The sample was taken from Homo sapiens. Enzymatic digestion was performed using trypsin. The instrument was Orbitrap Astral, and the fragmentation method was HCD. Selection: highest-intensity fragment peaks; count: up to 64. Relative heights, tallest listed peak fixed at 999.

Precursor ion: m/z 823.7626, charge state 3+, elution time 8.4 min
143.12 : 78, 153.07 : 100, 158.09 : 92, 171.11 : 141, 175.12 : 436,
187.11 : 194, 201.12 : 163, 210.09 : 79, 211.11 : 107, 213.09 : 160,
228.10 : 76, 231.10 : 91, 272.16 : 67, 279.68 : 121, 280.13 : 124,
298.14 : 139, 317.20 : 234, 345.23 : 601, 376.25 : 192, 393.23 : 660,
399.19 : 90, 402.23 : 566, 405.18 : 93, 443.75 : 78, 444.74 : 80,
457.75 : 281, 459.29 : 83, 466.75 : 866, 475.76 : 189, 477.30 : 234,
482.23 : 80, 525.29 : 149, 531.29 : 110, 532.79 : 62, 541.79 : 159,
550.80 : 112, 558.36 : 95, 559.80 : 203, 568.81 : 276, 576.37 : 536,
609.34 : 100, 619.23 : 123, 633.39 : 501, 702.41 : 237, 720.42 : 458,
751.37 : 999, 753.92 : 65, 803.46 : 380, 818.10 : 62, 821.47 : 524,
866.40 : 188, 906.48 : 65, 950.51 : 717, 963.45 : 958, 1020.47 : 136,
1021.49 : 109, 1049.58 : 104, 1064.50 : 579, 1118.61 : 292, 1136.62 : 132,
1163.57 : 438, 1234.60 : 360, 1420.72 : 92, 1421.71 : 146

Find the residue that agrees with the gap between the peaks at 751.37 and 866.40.
With a residue mass of 115.03, aspartate (D) matches the gap of 115.03.

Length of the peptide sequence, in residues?
It contains 22 residues.

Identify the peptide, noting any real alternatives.
1) [+304.2071]-ATVGSTEVSVAVTPDGYADAVR [0.99]

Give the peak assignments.
143.12 (internal-VA-CO), 158.09 (y1-NH3), 171.11 (internal-VA), 175.12 (y1), 187.11 (internal-VS), 201.12 (internal-TV), 213.09 (internal-PD), 231.10 (internal-TE), 272.16 (internal-AVT), 345.23 (y3), 376.25 (b1), 459.29 (b2-H2O), 477.30 (b2), 482.23 (y9 2+), 531.29 (y5), 558.36 (b3-H2O), 576.37 (b3), 619.23 (internal-PDGYAD), 633.39 (b4), 702.41 (b5-H2O), 720.42 (b5), 751.37 (y7), 803.46 (b6-H2O), 818.10 (prec-NH3 3+), 821.47 (b6), 866.40 (y8), 950.51 (b7), 963.45 (y9), 1049.58 (b8), 1064.50 (y10), 1118.61 (b9-H2O), 1136.62 (b9), 1163.57 (y11), 1234.60 (y12), 1420.72 (y14), 1421.71 (y14 13C)